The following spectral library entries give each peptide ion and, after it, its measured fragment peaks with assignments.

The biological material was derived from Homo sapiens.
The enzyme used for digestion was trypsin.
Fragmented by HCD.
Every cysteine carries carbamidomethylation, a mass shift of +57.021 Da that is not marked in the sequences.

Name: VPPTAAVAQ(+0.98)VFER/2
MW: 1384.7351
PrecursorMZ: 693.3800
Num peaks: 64
120.0811 11 immonium F
129.1023 11
133.0861 3
136.0752 3
156.1133 3
157.0971 3
169.0855 4
169.1333 17 a2
175.1190 10 y1
177.1012 3
185.1284 4
186.1240 4
197.1283 11 b2
205.0972 3
217.1331 7
225.0979 3
229.1549 10
242.1498 3 internal-AAV
245.1275 4
249.1596 4
253.0929 16
259.1757 3
276.1327 3
277.1544 3
296.1586 3 internal-PPT
329.1559 27
385.2318 3
387.1983 17
537.3029 3 b6
538.2551 3
550.2986 4 y4
595.3132 7 y11^2
627.3563 3
634.8276 3 y12-18^2
635.3362 8
643.8387 100 y12^2
666.8348 3
679.3445 4 y5
717.3718 3
748.3936 18
750.3767 15 y6
756.3994 10
757.4135 4
790.3996 4
820.4241 3
841.4069 3
844.9500 4
849.4423 8 y7
866.3932 10
869.4779 11
885.4720 3
920.4748 7 y8
965.4604 4
970.5289 3
991.5139 11 y9
1016.5493 13
1027.5497 9
1043.5555 3
1045.5527 3
1067.4648 3
1092.5658 9 y10
1155.6530 4
1177.5758 3
1189.6193 71 y11
Certainty: highly likely

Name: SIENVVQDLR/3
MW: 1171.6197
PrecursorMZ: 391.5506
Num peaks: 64
149.0246 23
156.1145 2
158.0936 5 y1-17
167.0356 4
173.1300 37 a2
175.1205 18 y1
181.0623 2
186.1252 3 internal-NV-28
198.0892 2
199.0732 2
201.1252 19 b2
214.1206 3 internal-NV
216.0994 3 internal-EN-28
226.0840 12 internal-EN-18
227.0677 2
227.1768 3
240.6281 2
243.1364 1 internal-IE
244.0949 18 internal-EN
249.6334 1
255.1724 4
257.1448 5 y4-18^2
257.6424 1
261.1215 2
271.1783 6 y2-17
280.1308 4
283.1422 2
284.0119 3
288.2054 100 y2
297.1581 5
312.1585 3 b3-18
315.1692 2
325.1534 5 internal-ENV-18
330.1682 6 b3
339.1703 1 internal-IEN-18
343.1638 9 internal-ENV
357.1807 3 internal-IEN
379.2012 2
384.2153 2
385.1743 3
386.2089 1 y3-17
394.1763 2
395.1603 3
399.1909 3
403.2332 16 y3
412.1859 3
416.2165 2 a4
426.2026 4 b4-18
444.2126 21 b4
480.2514 2
484.2419 1
496.2570 2
497.2733 2
498.2602 8
508.2454 4
513.2832 7 y4-18
514.2667 17 y4-17
515.2830 9 a5
525.2726 4 b5-18
526.2563 10 b5-17
531.2934 79 y4
543.2823 28 b5
630.3618 14 y5
729.4290 2 y6
Certainty: almost certain

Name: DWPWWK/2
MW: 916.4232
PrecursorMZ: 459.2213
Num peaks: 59
110.0722 5
120.0816 4
125.0719 5
129.1031 5 y1-18
130.0660 8
130.0871 3 y1-17
132.0816 22
143.0460 29
147.1136 6 y1
158.0848 7
159.0925 15 immonium W
169.0770 6
170.0610 6
171.1134 3
178.1348 2
187.0877 25
199.1088 2
211.0881 2
214.0991 4
223.1566 9
229.0982 2
233.1655 2
239.0825 7
242.0936 2
248.1621 1
251.1516 8
256.1094 14
256.1457 13 internal-WP-28
257.0908 3
266.1288 1
267.0774 3
274.1200 100 a2
284.1045 27 b2-18
284.1407 44 internal-WP
288.1725 6
298.1562 5
302.1150 17 b2
308.6670 11 y4^2
315.1828 5 y2-18
316.1659 7 y2-17
333.1938 59 y2
341.1628 2
345.1719 3 internal-WW-28
346.2252 5
353.1625 2
364.2365 2
366.1496 3
373.1655 4 internal-WW
431.2653 1
433.2571 2
451.2701 1
470.2210 13 internal-WPW
488.2314 3
519.2741 15 y3
577.3136 1
598.3143 2 y4-18
602.3046 1
616.3273 99 y4
703.3498 1
Certainty: highly likely

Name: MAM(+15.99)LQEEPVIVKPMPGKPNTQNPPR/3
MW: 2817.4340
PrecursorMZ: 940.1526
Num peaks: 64
129.1026 18
169.1335 11 internal-PV-28
197.1286 11 internal-PV
203.0847 12 b2
213.0870 22
233.1305 13 internal-M(+15.99)L-28
253.1183 5
261.1251 6 internal-M(+15.99)L
283.1770 11 internal-PGK
286.1219 6 b3-64
310.2125 17 internal-PVI
312.1541 16
350.1207 69 b3
369.2247 6 y3
376.1510 41
389.1858 14 internal-M(+15.99)LQ
409.2811 13 internal-PVIV
435.2098 6 a4
447.2266 32
461.1531 9
463.2018 19 b4
465.1985 77
475.2201 45
591.2633 16 b5
603.3254 23 y11^2
656.3043 6 b6-64
687.3057 6
717.3737 23 y13^2
720.3109 5 b6
776.3515 5
781.4116 24 y14^2
781.9193 28 y14^2 iso1
830.9582 12 y15^2
831.4521 16
849.3480 6 b7
850.3528 14
851.3596 16
873.1278 15
887.5021 6 y16^2
887.9995 10 y16^2 iso1
919.1427 21
919.4918 15
923.4688 46 y8
985.5554 72 y18^2
986.0544 100 y18^2 iso1
1041.0852 9 y19-18^2
1041.5643 6 y19-17^2
1050.0820 37 y19^2
1105.5920 5 y20-18^2
1106.1025 11 y20-17^2
1114.5944 31 y20^2
1115.1017 72 y20^2 iso1
1169.6326 5 y21-18^2
1170.1129 23 y21-17^2
1170.6093 39 y21-17^2 iso1
1178.6356 41 y21^2
1205.6443 25 y11
1235.1771 25 y22^2
1235.6683 51 y22^2 iso1
1236.6517 25
1277.1932 5
1433.7335 83 y13
1561.8030 13 y14
1562.8290 11
Certainty: highly likely

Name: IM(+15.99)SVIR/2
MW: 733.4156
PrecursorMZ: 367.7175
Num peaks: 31
110.1077 1
120.0825 10
129.1044 2
138.7341 2
169.1359 6
175.1207 19 y1
180.1038 47
193.0537 2
197.1312 5 b2-64
233.1668 10
261.1295 6 b2
271.1794 5 y2-17
279.1768 4
288.2061 6 y2
299.0662 2
300.1956 3 internal-SVI
302.1701 3 y5-18^2
311.6802 3
313.1195 2
335.7189 16 parent-64^2
372.1815 2
387.2735 3 y3
456.2975 5 y4-18
457.2886 3
473.2526 14
474.2427 5
474.3083 100 y4
557.3461 64 y5-64
585.3373 3
621.3453 70 y5
623.3428 4
Certainty: almost certain